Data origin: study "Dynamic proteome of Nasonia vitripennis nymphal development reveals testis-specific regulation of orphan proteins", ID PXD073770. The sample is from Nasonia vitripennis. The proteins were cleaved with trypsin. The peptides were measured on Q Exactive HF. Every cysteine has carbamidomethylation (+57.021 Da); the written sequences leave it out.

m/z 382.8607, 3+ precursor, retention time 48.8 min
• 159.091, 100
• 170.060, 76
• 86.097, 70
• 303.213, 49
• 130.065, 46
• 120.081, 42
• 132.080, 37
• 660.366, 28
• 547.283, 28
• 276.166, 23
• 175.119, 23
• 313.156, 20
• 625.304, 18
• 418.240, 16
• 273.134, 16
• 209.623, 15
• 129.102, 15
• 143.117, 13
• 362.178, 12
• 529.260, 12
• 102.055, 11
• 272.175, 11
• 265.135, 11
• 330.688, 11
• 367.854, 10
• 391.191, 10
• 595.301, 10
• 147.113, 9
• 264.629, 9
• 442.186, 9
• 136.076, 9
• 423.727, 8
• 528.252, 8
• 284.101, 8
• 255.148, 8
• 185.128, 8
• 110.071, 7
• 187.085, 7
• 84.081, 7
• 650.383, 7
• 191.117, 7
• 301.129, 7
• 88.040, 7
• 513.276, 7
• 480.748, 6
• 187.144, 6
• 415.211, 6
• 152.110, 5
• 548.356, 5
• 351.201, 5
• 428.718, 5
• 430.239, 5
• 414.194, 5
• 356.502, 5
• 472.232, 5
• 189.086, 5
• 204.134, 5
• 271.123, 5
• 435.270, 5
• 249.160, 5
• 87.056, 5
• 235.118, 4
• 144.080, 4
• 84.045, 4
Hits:
* WNWLEDKR (0.99)
PTMs: none; Elemental formula: C53H75N15O14; Explained intensity: 45%; Cleavages seen: 7 of 7; Observed mass: 1145.560 Da
Explained peaks:
• 159.091, 100 "imm W"
• 170.060, 76 "unassigned"
• 86.097, 70 "imm L/I"
• 303.213, 49 "y2"
• 130.065, 46 "unassigned"
• 120.081, 42 "unassigned"
• 132.080, 37 "unassigned"
• 660.366, 28 "y5"
• 547.283, 28 "y4"
• 276.166, 23 "unassigned"
• 175.119, 23 "y1"
• 313.156, 20 "unassigned"
• 625.304, 18 "unassigned"
• 418.240, 16 "y3"
• 273.134, 16 "a2"
• 209.623, 15 "y3++"
• 129.102, 15 "unassigned"
• 143.117, 13 "unassigned"
• 362.178, 12 "unassigned"
• 529.260, 12 "unassigned"
• 102.055, 11 "imm E"
• 272.175, 11 "unassigned"
• 265.135, 11 "unassigned"
• 330.688, 11 "y5++"
• 367.854, 10 "unassigned"
• 391.191, 10 "unassigned"
• 595.301, 10 "unassigned"
• 147.113, 9 "unassigned"
• 264.629, 9 "unassigned"
• 442.186, 9 "unassigned"
• 136.076, 9 "unassigned"
• 423.727, 8 "y6++"
• 528.252, 8 "unassigned"
• 284.101, 8 "b2-NH3"
• 255.148, 8 "unassigned"
• 185.128, 8 "unassigned"
• 110.071, 7 "unassigned"
• 187.085, 7 "unassigned"
• 84.081, 7 "imm K-NH3"
• 650.383, 7 "unassigned"
• 191.117, 7 "unassigned"
• 301.129, 7 "b2"
• 88.040, 7 "imm D"
• 513.276, 7 "unassigned"
• 480.748, 6 "y7++"
• 187.144, 6 "unassigned"
• 415.211, 6 "y6-NH3++"
• 152.110, 5 "y2++"
• 548.356, 5 "unassigned"
• 351.201, 5 "unassigned"
• 428.718, 5 "unassigned"
• 430.239, 5 "unassigned"
• 414.194, 5 "unassigned"
• 356.502, 5 "unassigned"
• 472.232, 5 "y7-NH3++"
• 189.086, 5 "unassigned"
• 204.134, 5 "unassigned"
• 271.123, 5 "unassigned"
• 435.270, 5 "unassigned"
• 249.160, 5 "unassigned"
• 87.056, 5 "imm N"
• 235.118, 4 "unassigned"
• 144.080, 4 "unassigned"
• 84.045, 4 "imm E-H2O"